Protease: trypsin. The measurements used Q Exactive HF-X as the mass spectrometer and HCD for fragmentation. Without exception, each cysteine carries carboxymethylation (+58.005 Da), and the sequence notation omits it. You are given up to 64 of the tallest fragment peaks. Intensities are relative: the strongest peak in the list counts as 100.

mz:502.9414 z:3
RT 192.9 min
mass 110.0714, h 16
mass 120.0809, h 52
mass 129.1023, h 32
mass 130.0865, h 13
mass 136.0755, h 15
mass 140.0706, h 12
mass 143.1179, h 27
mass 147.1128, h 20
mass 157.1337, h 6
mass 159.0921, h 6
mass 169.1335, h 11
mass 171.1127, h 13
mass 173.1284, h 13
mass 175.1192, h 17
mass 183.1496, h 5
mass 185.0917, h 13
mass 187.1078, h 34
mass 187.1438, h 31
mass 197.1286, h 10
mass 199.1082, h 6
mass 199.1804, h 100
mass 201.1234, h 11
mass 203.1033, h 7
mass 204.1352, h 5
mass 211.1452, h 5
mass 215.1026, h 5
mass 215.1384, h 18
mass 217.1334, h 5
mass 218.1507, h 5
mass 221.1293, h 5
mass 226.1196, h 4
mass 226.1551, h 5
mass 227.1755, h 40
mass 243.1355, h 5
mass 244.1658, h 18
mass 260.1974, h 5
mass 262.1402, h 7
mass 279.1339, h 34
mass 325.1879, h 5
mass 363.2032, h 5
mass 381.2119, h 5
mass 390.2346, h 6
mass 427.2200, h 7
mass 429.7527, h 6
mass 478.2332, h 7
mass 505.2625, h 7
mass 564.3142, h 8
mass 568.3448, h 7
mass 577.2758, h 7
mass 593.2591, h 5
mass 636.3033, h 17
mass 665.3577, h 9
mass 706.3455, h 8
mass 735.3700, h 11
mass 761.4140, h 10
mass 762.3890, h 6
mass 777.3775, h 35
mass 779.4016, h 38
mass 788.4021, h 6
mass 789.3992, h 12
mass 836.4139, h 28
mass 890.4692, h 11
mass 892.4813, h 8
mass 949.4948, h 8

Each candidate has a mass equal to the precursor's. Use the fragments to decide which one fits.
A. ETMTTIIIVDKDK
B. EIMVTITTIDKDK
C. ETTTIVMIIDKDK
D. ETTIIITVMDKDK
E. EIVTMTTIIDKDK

The answer is D. The b and y ion matches total 4 for A, 5 for B, 4 for C, 8 for D and 5 for E.

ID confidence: high, 99%
Peak labels: 129.10 = y1-H2O, 130.09 = y1-NH3, 147.11 = y1, 187.11 = y3-NH3^2, 203.10 = a2, 262.14 = y2, 390.23 = y3, 427.22 = b4-H2O, 505.26 = y4, 636.30 = y5, 735.37 = y6, 836.41 = y7, 949.49 = y8